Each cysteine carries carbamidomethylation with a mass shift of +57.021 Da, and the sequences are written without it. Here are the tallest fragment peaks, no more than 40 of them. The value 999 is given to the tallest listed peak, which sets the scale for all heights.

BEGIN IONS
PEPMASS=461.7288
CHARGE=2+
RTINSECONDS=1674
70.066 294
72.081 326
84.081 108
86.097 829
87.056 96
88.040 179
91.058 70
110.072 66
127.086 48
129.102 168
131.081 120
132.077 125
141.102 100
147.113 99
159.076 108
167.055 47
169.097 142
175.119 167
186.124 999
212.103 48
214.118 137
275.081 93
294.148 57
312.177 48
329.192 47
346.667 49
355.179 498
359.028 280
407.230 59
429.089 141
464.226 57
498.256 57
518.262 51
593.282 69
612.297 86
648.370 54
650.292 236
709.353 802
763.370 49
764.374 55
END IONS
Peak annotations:
84.081	Imm-K-NH3
86.097	Imm-L/I
87.056	a1
129.102	y1-H2O
147.113	y1
275.081	b2
294.148	y2
407.230	y3
518.262	y4-NH3
648.370	y5
Matches:
1. NCIQLM[+15.9949]K, firm, 99%
Chemical formula: C37H67N11O12S2; Calculated mass: 921.4412 Da; Matched intensity: 23%; Backbone bonds with an ion: 4 of 6; Source protein: Tripeptidyl-peptidase 2 (TPP2, P29144); Organism: Homo sapiens; Order taken from the database: N1-C2, I3-Q4

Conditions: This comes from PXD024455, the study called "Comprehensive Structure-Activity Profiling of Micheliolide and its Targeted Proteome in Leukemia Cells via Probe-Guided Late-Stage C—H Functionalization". Organism: Homo sapiens. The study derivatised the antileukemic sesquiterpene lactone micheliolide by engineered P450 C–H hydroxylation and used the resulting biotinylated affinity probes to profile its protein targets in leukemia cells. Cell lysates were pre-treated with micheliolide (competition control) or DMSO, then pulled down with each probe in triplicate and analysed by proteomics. Recorded for this sample: strain: M9-ENL1; material: cell lysate; extract: neutravidin pull-down with biotinylated micheliolide probe. The protein sample was treated with trypsin for digestion. Setup: Q Exactive Plus, HCD.